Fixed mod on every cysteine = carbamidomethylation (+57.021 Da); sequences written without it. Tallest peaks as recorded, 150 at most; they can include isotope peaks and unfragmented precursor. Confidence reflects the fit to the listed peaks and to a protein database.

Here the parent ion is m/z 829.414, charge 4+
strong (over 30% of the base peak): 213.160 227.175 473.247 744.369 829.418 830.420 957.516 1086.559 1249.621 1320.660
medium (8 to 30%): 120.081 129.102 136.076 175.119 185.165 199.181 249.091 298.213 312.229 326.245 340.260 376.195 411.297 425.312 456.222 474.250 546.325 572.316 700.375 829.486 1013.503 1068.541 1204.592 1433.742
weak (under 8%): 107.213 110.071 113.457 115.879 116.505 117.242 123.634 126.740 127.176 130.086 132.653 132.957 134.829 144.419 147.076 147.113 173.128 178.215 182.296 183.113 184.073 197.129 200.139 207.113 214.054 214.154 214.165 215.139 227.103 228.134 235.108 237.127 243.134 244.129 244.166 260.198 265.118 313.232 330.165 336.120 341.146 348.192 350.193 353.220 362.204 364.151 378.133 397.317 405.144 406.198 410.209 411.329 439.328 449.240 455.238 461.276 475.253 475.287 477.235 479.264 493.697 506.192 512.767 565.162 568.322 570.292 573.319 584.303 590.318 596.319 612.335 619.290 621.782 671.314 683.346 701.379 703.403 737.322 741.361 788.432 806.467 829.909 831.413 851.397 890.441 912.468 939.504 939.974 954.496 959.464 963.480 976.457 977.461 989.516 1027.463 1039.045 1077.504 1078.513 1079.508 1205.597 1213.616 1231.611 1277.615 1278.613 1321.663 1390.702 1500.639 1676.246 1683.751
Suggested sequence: no reliable match
Measured neutral mass: 3313.627 Da

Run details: Taxon: Borreliella burgdorferi. Recorded for this sample: run type: fraction series; strain: B31-5A4; extract: total proteome, high pH reversed-phase fractionation; fraction: fraction 12.